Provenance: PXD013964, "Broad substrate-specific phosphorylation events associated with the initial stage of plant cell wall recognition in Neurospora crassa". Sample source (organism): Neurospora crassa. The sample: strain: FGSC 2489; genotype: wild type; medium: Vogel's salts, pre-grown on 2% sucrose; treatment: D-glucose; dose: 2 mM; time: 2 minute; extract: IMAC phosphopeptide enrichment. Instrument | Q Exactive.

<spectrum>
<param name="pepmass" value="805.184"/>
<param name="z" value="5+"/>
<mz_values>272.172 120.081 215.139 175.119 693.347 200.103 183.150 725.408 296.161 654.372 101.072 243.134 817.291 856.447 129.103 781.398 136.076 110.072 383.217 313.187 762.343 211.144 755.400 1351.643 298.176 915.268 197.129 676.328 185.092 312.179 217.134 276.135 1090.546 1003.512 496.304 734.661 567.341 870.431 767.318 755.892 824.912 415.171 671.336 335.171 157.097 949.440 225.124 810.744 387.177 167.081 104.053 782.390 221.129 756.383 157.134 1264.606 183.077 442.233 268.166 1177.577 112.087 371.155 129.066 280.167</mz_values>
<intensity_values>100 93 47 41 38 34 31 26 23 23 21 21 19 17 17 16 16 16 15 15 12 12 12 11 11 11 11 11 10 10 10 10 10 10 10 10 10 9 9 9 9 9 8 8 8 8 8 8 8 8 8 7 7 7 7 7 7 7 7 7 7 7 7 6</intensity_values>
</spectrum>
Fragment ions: none
Top candidate: unknown
Precursor neutral mass: 4020.884 Da